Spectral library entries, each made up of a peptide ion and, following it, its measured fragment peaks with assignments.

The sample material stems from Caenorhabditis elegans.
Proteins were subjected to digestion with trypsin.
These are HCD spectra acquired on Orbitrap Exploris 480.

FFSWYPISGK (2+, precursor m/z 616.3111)
120.080/100.0 (immonium F)
125.206/4.2
129.102/8.6 (y1-H2O+)
136.076/7.4 (immonium Y)
141.102/16.7
159.091/13.0 (immonium W)
169.095/5.3
173.128/19.5 (internal IS-CO)
175.119/7.6
183.149/5.4
195.418/4.5
201.123/16.0 (internal IS)
218.149/8.4
237.812/4.5
246.122/5.9 (internal SW-CO)
267.148/51.2 (a2+)
272.167/6.4
274.118/7.0 (internal SW)
291.166/16.8 (y3+)
295.143/20.4 (b2+)
298.810/4.9
300.162/5.5
382.174/5.5 (b3+)
399.219/5.8
403.195/4.8
466.749/6.5
501.301/50.3 (y5+)
607.842/6.0
664.365/20.0 (y6+)
731.420/12.2
763.396/5.8
830.490/10.3
850.438/6.3 (y7+)
930.478/6.0
931.486/14.2
932.491/18.4
937.472/26.9 (y8+)
961.525/6.3
1032.561/23.4
Confidence in the match: 0.99

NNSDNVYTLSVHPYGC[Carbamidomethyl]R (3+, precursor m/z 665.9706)
120.081/14.9
136.075/22.5 (immonium Y)
137.807/12.8
147.113/17.4
155.081/16.7
158.049/13.9
181.097/15.8
184.071/36.0
187.143/61.5
212.066/29.9 (b2-NH3+)
215.138/34.2
229.092/38.5 (b2+)
237.121/18.9
261.973/19.1
323.134/13.2
380.154/72.4
420.921/13.8
431.154/12.7 (b4+)
438.234/18.6
447.223/13.6
456.243/100.0
488.226/23.7 (y8++)
493.238/48.4
500.279/98.7
532.809/16.4
533.309/29.2
538.292/30.1
552.275/25.1
555.328/13.4
595.290/28.9 (y10++)
606.308/15.5
612.814/22.0
619.304/25.1
620.321/22.2
638.359/22.0
652.281/87.8 (y5+)
676.833/31.5 (y11++)
677.324/40.0
732.388/49.1
789.342/60.8 (y6+)
830.495/25.4
840.889/15.1 (y14++)
845.464/23.0
888.420/19.4 (y7+)
902.504/21.2
947.409/14.5
975.442/36.4 (y8+)
1088.532/23.8 (y9+)
1116.504/21.6
1189.588/17.3 (y10+)
1352.652/25.0 (y11+)
1649.607/17.7
Confidence in the match: 0.99

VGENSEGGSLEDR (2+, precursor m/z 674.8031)
129.102/5.3 (a2+)
157.060/1.8
157.096/20.1 (b2+)
159.076/3.4 (internal GE-CO)
169.096/2.1
175.118/18.5 (y1+)
184.071/1.8 (internal NS-H2O)
187.071/14.2 (internal GE)
199.070/2.8 (internal SE-H2O)
202.082/6.2 (internal NS)
209.090/2.3
212.136/1.6
217.081/1.9 (internal SE)
226.081/3.9 (internal EN-H2O)
238.154/2.3
244.092/5.3 (internal EN)
256.093/1.5
258.145/3.4 (a3+)
273.118/1.8 (y2-NH3+)
283.102/2.2 (internal GEN-H2O)
286.138/14.8 (b3+)
290.145/13.3 (y2+)
295.103/1.3
301.113/10.9 (internal GEN)
313.114/6.4 (internal ENS-H2O)
314.096/1.6
331.124/3.2 (internal ENS)
355.159/5.5
370.135/4.3
372.187/1.5 (a4+)
383.155/3.3 (b4-NH3+)
388.145/3.4 (internal GENS)
397.132/1.7
400.181/7.8 (b4+)
401.172/1.7 (y3-H2O+)
419.185/11.7 (y3+)
424.182/2.9
434.167/1.4
441.208/1.4
442.191/3.7
452.174/6.5
464.144/2.2
470.188/3.7 (b5-NH3+)
475.210/1.4 (y9++)
482.146/3.0
487.213/3.8 (b5+)
499.180/3.3
500.164/3.1
514.719/1.3
517.187/1.6
523.227/4.1 (y10-H2O++)
523.723/4.2 (y10-NH3++)
532.269/6.8 (y4+)
553.228/2.7
561.223/1.9
570.239/2.4
578.740/1.4
579.243/1.9
580.244/2.5
581.219/3.2
588.241/1.5 (y11-NH3++)
589.724/1.6
597.247/1.4
598.243/3.3 (b6-H2O+)
605.766/1.5
607.744/5.4
616.259/7.3 (b6+)
616.751/6.3 (y12-NH3++)
619.299/7.6 (y5+)
625.263/2.6 (y12++)
648.279/1.7
656.791/2.5
657.294/3.6
665.797/7.4 (p-H2O++)
666.286/11.1 (p-NH3++)
715.337/2.3 (y7-H2O+)
716.325/1.6 (y7-NH3+)
733.343/100.0 (y7+)
799.295/1.6
844.381/6.4 (y8-H2O+)
862.385/45.8 (y8+)
863.580/1.4
931.409/4.8 (y9-H2O+)
949.417/44.0 (y9+)
951.438/1.8
959.402/2.5
1029.419/1.4
1037.483/2.8
1045.462/2.6
1046.446/6.5
1047.434/2.7
1063.458/32.9 (y10+)
1174.501/1.5
1175.490/2.0
1192.503/5.5 (y11+)
1231.525/1.7 (y12-H2O+)
1232.476/5.3
1233.502/3.4
1249.520/19.4 (y12+)
1260.480/1.5
Confidence in the match: 0.99

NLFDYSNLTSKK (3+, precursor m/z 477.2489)
120.080/78.6 (immonium F)
129.102/43.4 (y1-H2O+)
130.066/3.1
130.085/6.8 (y1-NH3+)
131.598/3.0
136.075/52.4 (immonium Y)
138.092/3.9
140.033/3.6
141.101/5.2
143.118/6.7
144.081/3.0
146.651/3.2
147.111/14.8 (y1+)
155.117/14.1
175.118/5.6
183.112/18.2
184.070/3.4
187.107/12.3
199.180/10.3
200.138/100.0 (a2+)
201.120/4.4
204.133/6.5
208.811/3.1
213.085/3.5
216.133/6.7 (internal SK)
217.096/7.1
227.174/7.5
228.133/18.8 (b2+)
233.164/7.2
235.106/10.3 (internal FD-CO)
251.101/21.1 (internal YS)
263.101/14.3 (internal FD)
271.143/10.9
275.209/6.4 (y2+)
279.097/6.2 (internal DY)
341.146/5.4
358.173/3.5 (b3-NH3+)
362.239/12.9 (y3+)
388.219/4.3
389.223/5.9 (y7++)
406.997/3.2
426.167/3.0 (internal FDY)
459.289/4.1
460.222/4.2
462.724/6.1
463.286/31.8 (y4+)
466.238/3.8
469.243/5.3
470.758/17.8 (y8++)
471.754/4.0
519.262/6.6 (y9-H2O++)
521.254/4.7
528.270/26.8 (y9++)
560.726/3.8
566.263/4.1
576.367/10.7 (y5+)
588.332/4.1
601.802/21.8 (y10++)
619.242/3.4
627.325/3.3
673.388/4.3 (y6-NH3+)
679.344/8.7
690.408/14.6 (y6+)
691.423/4.9
729.410/9.4
760.423/4.7 (y7-NH3+)
777.444/31.1 (y7+)
783.323/5.1
820.320/3.5
826.412/11.5
855.437/3.9
940.512/18.8 (y8+)
1037.542/4.0
1055.531/13.3 (y9+)
1330.625/3.5
Confidence in the match: 0.99

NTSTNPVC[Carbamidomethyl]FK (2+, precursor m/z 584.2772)
120.080/39.5 (immonium F)
129.065/12.9
129.102/35.5 (y1-H2O+)
130.085/9.1 (y1-NH3+)
133.043/7.7 (immonium C(cam))
136.074/12.9
142.728/7.0
142.861/6.7
143.081/22.0
147.112/22.2 (y1+)
157.096/10.0
159.076/9.8
159.091/16.7
170.058/7.9
171.075/46.1
175.118/19.0
188.102/56.9 (a2+)
198.087/9.9 (b2-H2O+)
216.095/74.0 (b2+)
245.491/6.9
262.081/7.5
276.166/9.5
285.119/13.5 (b3-H2O+)
294.180/11.6 (y2+)
303.129/8.9 (b3+)
357.158/15.0 (internal PVC[Carbamidomethyl])
368.152/9.8
387.272/13.8
454.212/45.0 (y3+)
504.226/7.8 (internal PVC[Carbamidomethyl]F)
518.241/8.2 (y9-H2O++)
552.764/9.6
553.271/17.5 (y4+)
567.287/10.2
575.777/12.5
576.287/17.3
588.767/8.7
608.303/21.9
650.328/100.0 (y5+)
664.305/12.5
737.344/22.4
762.339/10.1
764.375/32.5 (y6+)
797.867/9.2
798.369/11.9
865.421/32.0 (y7+)
907.383/13.0
910.481/8.0
952.448/70.3 (y8+)
1063.488/13.6
1088.678/7.7
1163.027/8.4
Confidence in the match: 0.99